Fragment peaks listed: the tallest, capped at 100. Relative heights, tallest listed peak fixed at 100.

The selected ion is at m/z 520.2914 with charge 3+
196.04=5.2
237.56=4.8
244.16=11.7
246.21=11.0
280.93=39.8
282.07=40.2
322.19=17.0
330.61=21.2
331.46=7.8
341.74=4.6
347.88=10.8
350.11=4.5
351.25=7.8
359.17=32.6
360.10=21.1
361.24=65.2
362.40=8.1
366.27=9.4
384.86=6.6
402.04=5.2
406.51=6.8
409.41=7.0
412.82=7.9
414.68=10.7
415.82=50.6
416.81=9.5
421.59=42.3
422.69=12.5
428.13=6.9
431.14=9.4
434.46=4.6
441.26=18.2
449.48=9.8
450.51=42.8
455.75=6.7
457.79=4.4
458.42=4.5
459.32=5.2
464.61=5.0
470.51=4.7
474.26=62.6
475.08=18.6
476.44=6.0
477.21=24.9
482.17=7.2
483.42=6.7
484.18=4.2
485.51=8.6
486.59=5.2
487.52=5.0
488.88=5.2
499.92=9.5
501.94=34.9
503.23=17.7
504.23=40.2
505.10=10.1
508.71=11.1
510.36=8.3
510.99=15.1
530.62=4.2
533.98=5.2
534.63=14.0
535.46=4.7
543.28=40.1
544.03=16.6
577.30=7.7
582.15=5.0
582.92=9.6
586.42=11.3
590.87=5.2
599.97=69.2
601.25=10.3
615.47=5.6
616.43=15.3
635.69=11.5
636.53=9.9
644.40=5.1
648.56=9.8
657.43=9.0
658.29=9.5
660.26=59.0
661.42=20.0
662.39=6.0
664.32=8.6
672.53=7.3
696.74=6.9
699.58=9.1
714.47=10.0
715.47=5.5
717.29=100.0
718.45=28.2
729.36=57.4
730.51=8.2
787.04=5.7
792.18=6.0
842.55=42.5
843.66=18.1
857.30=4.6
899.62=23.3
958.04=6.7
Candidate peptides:
#1 KVETTGLLGWIDAR | secure, 99%
Matched intensity: 53% | Cleavages seen: 8 of 13 | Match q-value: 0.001 | Neutral mass: 1557.852 Da | Order taken from the database: K1-T4, T5-G6, A13-R14
Interpreted peaks:
- 717.29: y6
- 599.97: b11^2
- 361.24: y3
- 474.26: y4
- 660.26: y5
- 729.36: b7
- 415.82: y7^2
- 450.51: b9^2
- 842.55: b8
- 421.59: b8^2
- 543.28: b10^2
- 359.17: y6^2
- 718.45: y6 13C
- 899.62: b9
- 661.42: y5 13C
- 475.08: y4 13C
- 441.26: b4-17 or b9-18^2
- 843.66: b8 13C
- 616.43: b6
- 246.21: y2
- 648.56: b12-18^2
- 657.43: b12^2 or y12-18^2
- 730.51: b7 13C
- 362.40: y3 13C
- 458.42: b4

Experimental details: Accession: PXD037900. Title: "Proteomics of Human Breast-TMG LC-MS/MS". enzyme=trypsin. Fragmentation: CID. Fragment m/z values are accurate only to about 0.5.